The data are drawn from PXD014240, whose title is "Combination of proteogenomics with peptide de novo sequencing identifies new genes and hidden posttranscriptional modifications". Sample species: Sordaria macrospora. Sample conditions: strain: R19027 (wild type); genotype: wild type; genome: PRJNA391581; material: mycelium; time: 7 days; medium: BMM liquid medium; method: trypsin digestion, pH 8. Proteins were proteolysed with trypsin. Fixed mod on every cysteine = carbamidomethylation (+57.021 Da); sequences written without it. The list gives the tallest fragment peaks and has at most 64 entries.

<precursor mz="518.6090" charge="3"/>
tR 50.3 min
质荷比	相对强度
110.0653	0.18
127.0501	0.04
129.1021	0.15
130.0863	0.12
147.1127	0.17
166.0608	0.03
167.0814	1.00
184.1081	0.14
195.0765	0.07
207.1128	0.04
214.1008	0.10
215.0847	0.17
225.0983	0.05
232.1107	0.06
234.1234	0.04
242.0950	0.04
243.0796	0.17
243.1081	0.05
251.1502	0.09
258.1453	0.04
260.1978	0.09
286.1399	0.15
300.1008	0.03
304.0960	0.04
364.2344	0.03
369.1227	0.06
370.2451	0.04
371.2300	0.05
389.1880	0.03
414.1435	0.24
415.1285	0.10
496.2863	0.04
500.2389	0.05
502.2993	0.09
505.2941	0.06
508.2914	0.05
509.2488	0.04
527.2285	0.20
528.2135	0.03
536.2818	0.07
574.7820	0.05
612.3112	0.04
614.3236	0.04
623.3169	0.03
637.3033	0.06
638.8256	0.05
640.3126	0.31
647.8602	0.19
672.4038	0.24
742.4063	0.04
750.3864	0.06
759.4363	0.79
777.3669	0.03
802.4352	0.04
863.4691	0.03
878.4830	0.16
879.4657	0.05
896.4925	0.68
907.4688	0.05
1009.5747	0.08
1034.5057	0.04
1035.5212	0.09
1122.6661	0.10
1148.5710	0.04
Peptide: QMGDILHSGLNQLK, probability 99%
Error: +1.3 ppm
Matched intensity: 66%
Backbone bonds with an ion: 9 of 13
Precursor neutral mass: 1552.805 Da
Stretches of unproven order: Q1-M2, G3-D4, G9-L10, N11-Q12
Peak identities:
y1-H2O: 129.1021
y1-NH3: 130.0863
y1: 147.1127
int HS: 225.0983
a2: 232.1107
b2-H2O: 242.0950
b2-NH3: 243.0796
int NQ: 243.1081
int LH: 251.1502
int SGL: 258.1453
y2: 260.1978
int GDI: 286.1399
b3-NH3: 300.1008
int MGD: 304.0960
int ILH: 364.2344
y3-H2O: 370.2451
y3-NH3: 371.2300
b7-H2O^2: 389.1880
b4-H2O: 414.1435
b4-NH3: 415.1285
y9-H2O^2: 496.2863
y4: 502.2993
y9^2: 505.2941
b5-H2O: 527.2285
b5-NH3: 528.2135
b11-H2O^2: 574.7820
b6-H2O: 640.3126
y12^2: 647.8602
y6: 672.4038
y7-NH3: 742.4063
y7: 759.4363
b7-H2O: 777.3669
y8-H2O: 878.4830
y8-NH3: 879.4657
y8: 896.4925
y9: 1009.5747
b10-H2O: 1034.5057
y10: 1122.6661